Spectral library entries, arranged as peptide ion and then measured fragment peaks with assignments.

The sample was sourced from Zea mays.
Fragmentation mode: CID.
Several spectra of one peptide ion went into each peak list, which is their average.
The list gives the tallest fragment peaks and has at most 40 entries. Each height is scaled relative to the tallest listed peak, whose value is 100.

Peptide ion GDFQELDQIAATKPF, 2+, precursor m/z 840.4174
263.134 (61%) "y2",
279.129 (53%),
391.227 (52%) "y3",
448.175 (20%) "b4",
492.274 (43%) "y4",
560.191 (19%) "b5-NH3",
563.310 (87%) "y5",
577.217 (56%) "b5",
634.347 (100%) "y6",
648.310 (23%),
662.304 (16%) "a6",
690.298 (45%) "b6",
723.394 (54%),
728.381 (13%),
747.429 (38%) "y7",
805.325 (22%) "b7",
831.402 (17%) "prec-H2O++",
831.895 (22%) "prec-NH3++",
875.487 (28%) "y8",
933.381 (34%) "b8",
947.491 (30%),
990.512 (62%) "y9",
1000.515 (20%),
1029.444 (15%) "b9-NH3",
1046.466 (46%) "b9",
1103.595 (44%) "y10",
1117.503 (28%) "b10",
1188.538 (19%) "b11",
1232.639 (25%) "y11",
1289.578 (21%) "b12"
Reliability: high, 99%